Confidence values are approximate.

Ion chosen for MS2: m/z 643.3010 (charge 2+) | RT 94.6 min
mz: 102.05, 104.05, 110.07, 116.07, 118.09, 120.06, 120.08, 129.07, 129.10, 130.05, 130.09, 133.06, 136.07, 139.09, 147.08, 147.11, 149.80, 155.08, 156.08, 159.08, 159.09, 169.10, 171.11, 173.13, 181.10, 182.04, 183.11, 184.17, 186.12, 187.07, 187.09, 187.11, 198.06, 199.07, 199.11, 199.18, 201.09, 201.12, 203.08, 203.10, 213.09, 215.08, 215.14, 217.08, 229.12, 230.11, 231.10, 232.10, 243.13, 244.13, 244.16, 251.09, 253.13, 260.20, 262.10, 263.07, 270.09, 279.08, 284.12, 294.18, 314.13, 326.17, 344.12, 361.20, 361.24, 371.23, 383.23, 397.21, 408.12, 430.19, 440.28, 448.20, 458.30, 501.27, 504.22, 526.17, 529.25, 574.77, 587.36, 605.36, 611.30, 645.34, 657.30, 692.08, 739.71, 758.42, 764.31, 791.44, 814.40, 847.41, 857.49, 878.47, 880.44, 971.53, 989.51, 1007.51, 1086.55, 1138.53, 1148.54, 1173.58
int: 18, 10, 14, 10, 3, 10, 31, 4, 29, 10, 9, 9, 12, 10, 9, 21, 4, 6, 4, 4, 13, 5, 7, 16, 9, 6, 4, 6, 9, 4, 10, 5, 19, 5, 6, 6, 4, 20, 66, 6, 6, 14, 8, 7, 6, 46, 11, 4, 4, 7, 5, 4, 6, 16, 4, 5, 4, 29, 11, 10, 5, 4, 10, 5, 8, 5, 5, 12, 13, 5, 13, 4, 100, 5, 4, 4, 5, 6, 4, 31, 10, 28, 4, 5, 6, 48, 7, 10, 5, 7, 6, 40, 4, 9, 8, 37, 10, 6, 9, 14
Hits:
1. M(+15.99)MESWFPTLK (confidence 0.65)
2. MM(+15.99)ESWFPTLK (confidence 0.35)
These differ only in where the modification sits.
Protein: Transcriptional regulator (GXM18_19640, A0ABX6JGN4)
Species: Blautia producta
Ions assigned (best match): 102.05 E immonium, 104.05 M immonium, 120.08 F immonium, 129.10 y1-H2O, 130.09 y1-NH3, 147.11 y1, 159.09 W immonium, 215.08 b2-CH4SO, 251.09 a2, 260.20 y2, 279.08 b2, 294.18 y5-H2O++, 344.12 b3-CH4SO, 361.24 y3, 408.12 b3, 440.28 y4-H2O, 458.30 y4, 605.36 y5, 611.30 precursor-CH4SO++, 791.44 y6, 878.47 y7, 989.51 y8-H2O, 1007.51 y8

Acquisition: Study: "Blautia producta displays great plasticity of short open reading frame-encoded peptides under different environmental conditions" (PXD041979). Species: Blautia producta ATCC 27340 = DSM 2950. Sample details: strain: DSM 2950; genome: CP039126; material: cells; time: exponential phase; medium: YCFA; extract: low-molecular-weight fraction, basic depletion (ACN/TEAB). Peptides were generated by digestion with trypsin. The fragments were produced by HCD.